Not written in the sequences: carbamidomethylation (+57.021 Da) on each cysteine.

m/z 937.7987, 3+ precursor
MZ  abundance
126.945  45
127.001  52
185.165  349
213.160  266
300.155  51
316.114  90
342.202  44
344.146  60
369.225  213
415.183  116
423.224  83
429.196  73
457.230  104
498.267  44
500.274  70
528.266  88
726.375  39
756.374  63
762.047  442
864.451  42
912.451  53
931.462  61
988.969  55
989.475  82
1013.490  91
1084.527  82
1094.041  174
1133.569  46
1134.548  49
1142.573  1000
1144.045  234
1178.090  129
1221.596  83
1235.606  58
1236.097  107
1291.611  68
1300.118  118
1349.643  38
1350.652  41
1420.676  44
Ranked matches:
- IVEDAPPIDLQAEAQHATGEVEEPPR [confident, 99%]
Mods: none; Chemical formula: C121H191N33O44; Monoisotopic mass: 2810.3723 Da; Precursor mass error: +0.7 ppm; Matched intensity: 79%; Observed mass: 2810.374 Da; Order not shown by the fragments: I1-V2, P7-I8, L10-E13, G19-E20, V21-E22, P24-R26
Peak identities: 369.225 = y3, 498.267 = y4, 726.375 = y6, 912.451 = y8, 1013.490 = y9, 1084.527 = y10, 1221.596 = y11, 1349.643 = y12, 1420.676 = y13, 931.462 = y17 2+, 988.969 = y18 2+, 1094.041 = y20 2+, 1142.573 = y21 2+, 1178.090 = y22 2+, 1235.606 = y23 2+, 1300.118 = y24 2+, 213.160 = b2, 342.202 = b3, 457.230 = b4, 528.266 = b5, 1133.569 = y21-H2O 2+, 1291.611 = y24-NH3 2+, 185.165 = a2, 500.274 = a5, 316.114 = internal EDA, 344.146 = internal VED, 415.183 = internal VEDA, 423.224 = internal PPID, 989.475 = y18 2+ isotope, 1236.097 = y23 2+ isotope, 1350.652 = y12 isotope

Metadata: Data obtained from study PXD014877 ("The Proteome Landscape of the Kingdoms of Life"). The enzyme used for digestion was trypsin. Spectra were recorded on Q Exactive using HCD fragmentation.